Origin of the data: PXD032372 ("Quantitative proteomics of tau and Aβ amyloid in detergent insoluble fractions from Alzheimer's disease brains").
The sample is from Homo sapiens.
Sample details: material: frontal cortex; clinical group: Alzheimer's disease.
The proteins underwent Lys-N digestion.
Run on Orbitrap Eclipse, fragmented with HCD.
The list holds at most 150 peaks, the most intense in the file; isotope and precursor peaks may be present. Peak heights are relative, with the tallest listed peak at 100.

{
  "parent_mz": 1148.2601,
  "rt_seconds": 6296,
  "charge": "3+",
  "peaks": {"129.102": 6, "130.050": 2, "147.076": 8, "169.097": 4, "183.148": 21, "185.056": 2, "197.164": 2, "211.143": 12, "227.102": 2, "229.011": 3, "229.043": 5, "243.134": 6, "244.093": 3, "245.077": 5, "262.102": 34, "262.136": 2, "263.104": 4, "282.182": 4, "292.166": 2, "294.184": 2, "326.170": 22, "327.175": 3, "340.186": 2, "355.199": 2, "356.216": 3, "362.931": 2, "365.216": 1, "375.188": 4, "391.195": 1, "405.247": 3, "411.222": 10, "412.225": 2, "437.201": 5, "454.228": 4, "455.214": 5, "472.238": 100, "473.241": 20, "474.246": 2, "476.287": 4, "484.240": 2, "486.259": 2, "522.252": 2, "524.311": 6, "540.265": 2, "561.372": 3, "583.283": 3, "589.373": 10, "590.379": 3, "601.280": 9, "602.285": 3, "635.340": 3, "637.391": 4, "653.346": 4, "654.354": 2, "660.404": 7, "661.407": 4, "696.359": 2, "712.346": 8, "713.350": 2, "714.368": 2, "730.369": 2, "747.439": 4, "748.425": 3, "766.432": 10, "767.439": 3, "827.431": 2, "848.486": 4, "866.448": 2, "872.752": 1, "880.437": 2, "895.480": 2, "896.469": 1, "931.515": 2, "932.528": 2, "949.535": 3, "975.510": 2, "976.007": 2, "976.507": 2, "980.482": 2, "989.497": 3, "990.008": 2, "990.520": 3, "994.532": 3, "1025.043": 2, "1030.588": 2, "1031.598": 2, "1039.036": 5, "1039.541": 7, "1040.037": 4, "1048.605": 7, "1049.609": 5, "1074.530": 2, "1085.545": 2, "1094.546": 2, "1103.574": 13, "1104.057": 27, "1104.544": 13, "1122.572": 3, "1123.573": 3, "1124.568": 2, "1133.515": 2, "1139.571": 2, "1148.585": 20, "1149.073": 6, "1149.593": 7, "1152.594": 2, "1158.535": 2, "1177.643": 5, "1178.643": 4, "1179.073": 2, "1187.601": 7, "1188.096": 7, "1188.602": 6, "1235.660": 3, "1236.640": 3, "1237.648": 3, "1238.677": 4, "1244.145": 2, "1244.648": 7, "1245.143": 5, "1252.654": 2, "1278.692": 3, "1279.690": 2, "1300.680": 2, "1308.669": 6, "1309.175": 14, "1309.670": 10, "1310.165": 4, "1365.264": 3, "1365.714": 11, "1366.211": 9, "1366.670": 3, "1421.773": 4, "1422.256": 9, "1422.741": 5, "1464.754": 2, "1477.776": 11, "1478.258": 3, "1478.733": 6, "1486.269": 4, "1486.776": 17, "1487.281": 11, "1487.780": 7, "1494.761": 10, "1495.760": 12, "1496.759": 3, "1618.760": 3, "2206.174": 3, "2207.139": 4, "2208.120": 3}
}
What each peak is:
y1 +Q 147.08
y2 +D 262.10
y3 +I 375.19
y4 +P 472.24
y5 +E 601.28
y6 +L 714.37
y11 1237.65
b2 +KY 292.17
b3 +I 405.25
b4 +A 476.29
b5 +I 589.37
b6 +A 660.40
b7 +S 747.44
b8 +T 848.49
b9 +T 949.54
b10 +V 1048.61
b11 +E 1177.64
b12 +T 1278.69
b14 +TD 1494.76
b18++ 989.50
b19++ +V 1039.04
b20++ +E 1103.57
b22++ +PA 1187.60
b23++ +L 1244.15
b24++ +E 1308.67
b26++ +LL 1421.77
b27++ +E 1486.27
y1-NH3 130.05
y2-H2O 244.09
y2-NH3 245.08
y4-H2O 454.23
y4-NH3 455.21
y6-H2O 696.36
y19-NH3++ 1074.53
b7-H2O++ 365.22
b9-H2O 931.52
b10-H2O 1030.59
b18-H2O++ 980.48
b20-H2O++ 1094.55
b22-NH3++ 1179.07
b27-NH3++ 1477.78
a5 561.37
int PA 169.10
int PI-CO 183.15
int PI 211.14
int PE 227.10
int LE 243.13
int PAL 282.18
int VEP 326.17
int LEP 340.19
int PEK 355.20
int LEL 356.22
int EPAL 411.22
int PEKE 484.24
int PALELL 637.39
int PEKEVE 712.35
y2 isotope 263.10
int VEP isotope 327.18
int EPAL isotope 412.23
y4 isotope 473.24
y4 2nd isotope 474.25
b5 isotope 590.38
y5 isotope 602.29
b6 isotope 661.41
int PEKEVE isotope 713.35
b10-H2O isotope 1031.60
b19++ isotope 1039.54
b19++ 2nd isotope 1040.04
b10 isotope 1049.61
b11 isotope 1178.64
b22++ isotope 1188.10
b22++ 2nd isotope 1188.60
b12 isotope 1279.69
b24++ isotope 1309.18
b24++ 2nd isotope 1309.67
b24++ 3rd isotope 1310.17
b14 isotope 1495.76
b14 2nd isotope 1496.76
Assignment: KYIAIASTTVETTDPEKEVEPALELLEPIDQ, firm, 99%
Modifications: none; Precursor error: -2.0 ppm; Matched intensity: 63%; Bond coverage: 24 of 30; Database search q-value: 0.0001; Precursor neutral mass: 3441.758 Da